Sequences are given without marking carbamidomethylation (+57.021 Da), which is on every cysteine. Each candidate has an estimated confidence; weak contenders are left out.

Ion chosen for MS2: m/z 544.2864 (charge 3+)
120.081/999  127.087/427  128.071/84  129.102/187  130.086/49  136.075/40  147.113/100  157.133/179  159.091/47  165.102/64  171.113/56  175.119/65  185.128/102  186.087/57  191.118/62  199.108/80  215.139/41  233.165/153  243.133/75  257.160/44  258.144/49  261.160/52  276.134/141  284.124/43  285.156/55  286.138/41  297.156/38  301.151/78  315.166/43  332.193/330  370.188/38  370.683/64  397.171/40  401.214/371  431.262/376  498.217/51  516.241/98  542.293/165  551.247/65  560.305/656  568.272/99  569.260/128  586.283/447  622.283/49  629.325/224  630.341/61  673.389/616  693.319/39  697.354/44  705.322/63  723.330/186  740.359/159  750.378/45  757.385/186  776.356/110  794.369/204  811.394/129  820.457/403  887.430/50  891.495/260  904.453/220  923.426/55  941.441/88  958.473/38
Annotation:
147.113,y1 +K
332.193,y3 +GQ
431.262,y4 +V
560.305,y5 +E
673.389,y6 +I
820.457,y7 +F
891.495,y8 +A
199.108,b2 +TP
286.138,b3 +S
498.217,b5 +PD
569.260,b6 +A
740.359,b7 +K[Carbamyl]
370.683,b7^2+
811.394,b8 +A
129.102,y1-H2O
130.086,y1-NH3
257.160,y2-H2O
315.166,y3-NH3
542.293,y5-H2O
551.247,b6-H2O
723.330,b7-NH3
794.369,b8-NH3
941.441,b9-NH3
171.113,a2
258.144,a3
186.087,int(GQ)
215.139,int(IE-CO)
233.165,int(FI-CO)
243.133,int(IE)
261.160,int(FI)
284.124,int(PDA)
285.156,int(VGQ)
397.171,int(PSPD)
120.081,immonium F
Peptide call: TPSPDAK[Carbamyl]AFIEVGQK
Match confidence: 90%
Elemental formula: C72H115N19O24
Calculated mass: 1629.8362 Da
Mass error: +0.7 ppm
Bond coverage: 11 of 14
Measured neutral mass: 1629.837 Da
Order not shown by the fragments: T1-P2, P4-D5, G13-Q14

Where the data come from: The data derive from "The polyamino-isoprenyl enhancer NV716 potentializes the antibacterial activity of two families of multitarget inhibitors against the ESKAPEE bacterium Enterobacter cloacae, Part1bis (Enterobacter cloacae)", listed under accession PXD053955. The sample is from Enterobacter cloacae. Recorded for this sample: strain: ATCC 23355; material: cell lysate; extract: streptavidin enrichment of click-labelled proteins. Protein digestion was performed with trypsin. The data come from Q Exactive Plus. Fragments with a clear isotope pattern were recalculated as singly charged ions.